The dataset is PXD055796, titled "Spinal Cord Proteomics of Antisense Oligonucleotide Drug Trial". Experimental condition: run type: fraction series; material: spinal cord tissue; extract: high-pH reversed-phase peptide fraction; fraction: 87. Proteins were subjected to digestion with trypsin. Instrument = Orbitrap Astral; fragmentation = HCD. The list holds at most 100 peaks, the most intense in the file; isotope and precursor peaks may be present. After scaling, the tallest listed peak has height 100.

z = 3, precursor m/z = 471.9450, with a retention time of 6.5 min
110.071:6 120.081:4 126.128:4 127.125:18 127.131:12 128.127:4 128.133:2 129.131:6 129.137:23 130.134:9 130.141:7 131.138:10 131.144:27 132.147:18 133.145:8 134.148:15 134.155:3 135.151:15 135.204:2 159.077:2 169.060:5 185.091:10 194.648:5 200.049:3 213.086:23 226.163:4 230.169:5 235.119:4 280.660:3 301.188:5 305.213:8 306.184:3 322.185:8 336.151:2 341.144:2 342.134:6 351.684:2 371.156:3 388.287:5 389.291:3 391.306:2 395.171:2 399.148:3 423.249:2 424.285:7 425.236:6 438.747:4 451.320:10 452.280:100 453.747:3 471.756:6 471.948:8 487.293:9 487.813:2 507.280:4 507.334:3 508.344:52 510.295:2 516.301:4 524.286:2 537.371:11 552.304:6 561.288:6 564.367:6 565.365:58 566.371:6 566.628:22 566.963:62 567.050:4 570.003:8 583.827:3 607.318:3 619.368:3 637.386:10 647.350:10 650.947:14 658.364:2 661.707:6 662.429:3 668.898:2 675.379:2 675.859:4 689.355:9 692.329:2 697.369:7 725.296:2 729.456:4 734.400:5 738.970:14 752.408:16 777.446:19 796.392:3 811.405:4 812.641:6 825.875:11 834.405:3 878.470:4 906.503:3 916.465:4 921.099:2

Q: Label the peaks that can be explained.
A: 451.320 -> y1, 226.163 -> y1^2, 508.344 -> y2, 637.386 -> y3, 752.408 -> y4, 425.236 -> y5^2, 452.280 -> b1, 565.365 -> b2, 662.429 -> b3, 777.446 -> b4, 906.503 -> b5, 619.368 -> y3-H2O, 734.400 -> y4-H2O, 424.285 -> a1, 537.371 -> a2, 471.948 -> p^3, 185.091 -> internal PD-CO, 213.086 -> internal PD, 399.148 -> internal PDEG, 120.081 -> imm(F), 305.213 -> whole tag, 126.128 -> reporter, 127.125 -> reporter, 127.131 -> reporter, 128.127 -> reporter, 128.133 -> reporter, 129.131 -> reporter, 129.137 -> reporter, 130.134 -> reporter, 130.141 -> reporter, 131.138 -> reporter, 131.144 -> reporter, 132.147 -> reporter, 133.145 -> reporter, 134.148 -> reporter, 134.155 -> reporter, 135.151 -> reporter, 566.371 -> b2 iso1

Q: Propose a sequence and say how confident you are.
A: [TMTpro]-FLPDEGK[TMTpro]
Assignment confidence: 0.98

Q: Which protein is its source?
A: Alpha-1-antitrypsin (SERPINA1, P01009), residues 277 to 283.